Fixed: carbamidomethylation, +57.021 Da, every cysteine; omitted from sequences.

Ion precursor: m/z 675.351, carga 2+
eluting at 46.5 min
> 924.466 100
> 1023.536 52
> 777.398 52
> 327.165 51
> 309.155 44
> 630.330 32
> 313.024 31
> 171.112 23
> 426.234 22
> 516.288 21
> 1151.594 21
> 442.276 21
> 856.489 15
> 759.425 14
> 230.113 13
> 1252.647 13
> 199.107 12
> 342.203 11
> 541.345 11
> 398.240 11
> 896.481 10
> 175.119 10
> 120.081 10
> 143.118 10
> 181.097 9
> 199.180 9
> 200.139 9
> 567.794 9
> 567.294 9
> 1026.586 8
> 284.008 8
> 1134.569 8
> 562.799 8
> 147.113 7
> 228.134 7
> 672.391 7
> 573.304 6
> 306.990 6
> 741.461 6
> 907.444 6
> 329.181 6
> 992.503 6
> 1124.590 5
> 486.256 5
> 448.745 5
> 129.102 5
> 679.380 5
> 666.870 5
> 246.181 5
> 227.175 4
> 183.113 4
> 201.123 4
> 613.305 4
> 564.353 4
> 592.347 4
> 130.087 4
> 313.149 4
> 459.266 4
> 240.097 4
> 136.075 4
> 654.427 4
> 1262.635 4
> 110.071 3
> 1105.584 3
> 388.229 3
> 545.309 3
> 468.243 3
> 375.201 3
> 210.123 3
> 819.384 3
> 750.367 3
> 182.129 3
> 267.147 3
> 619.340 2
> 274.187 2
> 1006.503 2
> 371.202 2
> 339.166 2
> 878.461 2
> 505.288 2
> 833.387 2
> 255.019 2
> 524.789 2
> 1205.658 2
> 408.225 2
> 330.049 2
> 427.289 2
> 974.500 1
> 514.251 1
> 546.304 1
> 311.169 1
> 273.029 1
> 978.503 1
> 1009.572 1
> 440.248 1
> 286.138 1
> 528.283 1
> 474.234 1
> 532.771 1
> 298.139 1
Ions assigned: 175.119 y1; 274.187 y2; 388.229 y3; 459.266 y4; 516.288 y5; 630.330 y6; 777.398 y7; 924.466 y8; 1023.536 y9; 1151.594 y10; 1252.647 y11; 199.107 b2; 327.165 b3; 426.234 b4; 573.304 b5; 371.202 y3-NH3; 613.305 y6-NH3; 907.444 y8-NH3; 1006.503 y9-NH3; 1134.569 y10-NH3; 181.097 b2-H2O; 309.155 b3-H2O; 408.225 b4-H2O; 171.112 a2; 398.240 a4; 545.309 a5; 200.139 internal QV-CO; 228.134 internal QV; 230.113 internal TQ; 311.169 internal TQV-H2O; 329.181 internal TQV; 375.201 internal QVF; 120.081 imm(F)
Peptide candidates:
1) PTQVFFNGANVR - near certain
Mods: none
Elemental formula: C61H92N18O17
Explained intensity: 62%
From protein: ATP synthase F(1) complex subunit delta, mitochondrial (ATP5F1D, P30049)
Species: Homo sapiens
Residues the ladder does not order: none

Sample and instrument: The sample comes from Homo sapiens. The fragmentation method was HCD.